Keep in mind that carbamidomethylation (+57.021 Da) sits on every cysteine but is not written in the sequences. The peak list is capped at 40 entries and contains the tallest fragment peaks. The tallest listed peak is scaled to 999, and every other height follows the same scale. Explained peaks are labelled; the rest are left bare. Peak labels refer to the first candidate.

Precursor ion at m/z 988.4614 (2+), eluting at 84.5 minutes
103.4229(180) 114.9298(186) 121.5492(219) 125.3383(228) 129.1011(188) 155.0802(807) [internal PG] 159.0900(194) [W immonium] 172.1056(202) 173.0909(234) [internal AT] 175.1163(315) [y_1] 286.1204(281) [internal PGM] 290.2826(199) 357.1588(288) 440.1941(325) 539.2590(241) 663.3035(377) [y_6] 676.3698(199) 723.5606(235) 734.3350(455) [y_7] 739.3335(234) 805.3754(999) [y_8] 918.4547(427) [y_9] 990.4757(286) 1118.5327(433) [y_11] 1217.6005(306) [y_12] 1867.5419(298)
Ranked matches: {"DWPGMATVEAIAATGSQDR": "90%"}
Mods: none; Elemental formula: C83H130N24O30S; Theoretical neutral mass: 1974.9105 Da; Mass error: -1.2 ppm; Explained intensity: 58%; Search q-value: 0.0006; Taxon: Streptomyces coelicolor; Measured neutral mass: 1974.908 Da

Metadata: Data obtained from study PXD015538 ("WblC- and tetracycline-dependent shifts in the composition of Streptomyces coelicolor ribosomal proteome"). The sample derives from Streptomyces coelicolor A3(2). The digestion used trypsin. Data were collected with HCD fragmentation on Q Exactive.